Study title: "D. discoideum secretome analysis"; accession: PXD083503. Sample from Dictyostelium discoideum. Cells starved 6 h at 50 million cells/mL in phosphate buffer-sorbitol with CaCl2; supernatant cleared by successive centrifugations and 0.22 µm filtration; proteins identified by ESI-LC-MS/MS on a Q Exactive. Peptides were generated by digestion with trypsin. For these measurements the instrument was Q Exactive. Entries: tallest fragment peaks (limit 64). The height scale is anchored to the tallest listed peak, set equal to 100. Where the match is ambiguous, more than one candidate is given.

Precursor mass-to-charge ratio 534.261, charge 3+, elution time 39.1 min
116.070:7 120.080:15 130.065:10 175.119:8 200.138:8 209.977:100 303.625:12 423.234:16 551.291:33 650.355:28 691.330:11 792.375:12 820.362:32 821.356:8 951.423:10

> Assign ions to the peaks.
175.119 y1 +R | 423.234 y3 +TF | 551.291 y4 +Q | 650.355 y5 +V | 691.330 b5 | 820.362 b6 +E | 951.423 b7 +M | 792.375 a6 | 120.080 Imm-F

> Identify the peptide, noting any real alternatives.
1) RFWSNEMVQTFR (prob. 0.99)

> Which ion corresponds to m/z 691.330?
The ion b5 accounts for m/z 691.330: the first 5 residues (RFWSN), charge 1+.